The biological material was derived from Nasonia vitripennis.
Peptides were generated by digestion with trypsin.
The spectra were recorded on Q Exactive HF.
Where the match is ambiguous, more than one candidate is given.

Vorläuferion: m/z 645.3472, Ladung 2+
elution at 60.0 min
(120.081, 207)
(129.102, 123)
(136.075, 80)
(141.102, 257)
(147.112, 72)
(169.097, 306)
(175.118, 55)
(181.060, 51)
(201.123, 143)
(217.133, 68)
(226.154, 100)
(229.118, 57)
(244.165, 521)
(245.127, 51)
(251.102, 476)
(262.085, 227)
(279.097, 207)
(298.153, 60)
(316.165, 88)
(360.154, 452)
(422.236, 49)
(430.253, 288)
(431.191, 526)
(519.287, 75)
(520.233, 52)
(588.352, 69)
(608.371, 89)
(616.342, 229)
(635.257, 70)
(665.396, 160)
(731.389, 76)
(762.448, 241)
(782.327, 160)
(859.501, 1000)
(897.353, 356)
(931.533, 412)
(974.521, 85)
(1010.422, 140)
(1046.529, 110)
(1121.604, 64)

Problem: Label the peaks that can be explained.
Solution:
mz,ion
147.11,y1 +K
244.17,y2 +P
608.37,y6
665.40,y7 +G
762.45,y8 +P
859.50,y9 +P
430.25,y9++
974.52,y10 +D
1121.60,y11 +F
169.10,b2 +AP
316.17,b3 +F
431.19,b4 +D
1046.53,b11
129.10,y1-H2O
226.15,y2-H2O
298.15,b3-H2O
141.10,a2
217.13,int PF-CO
245.13,int PF
360.15,int PFD
519.29,int PGPPGI
120.08,imm. F

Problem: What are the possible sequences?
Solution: APFDPPGPPGIPK, confident

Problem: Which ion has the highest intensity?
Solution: The ion at m/z 859.501 is y9, corresponding to the last 9 residues (PPGPPGIPK), charge 1+.

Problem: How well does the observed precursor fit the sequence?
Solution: A theoretical m/z of 645.3481 puts the error at -1.3 ppm.

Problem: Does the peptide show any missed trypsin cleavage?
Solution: None were missed.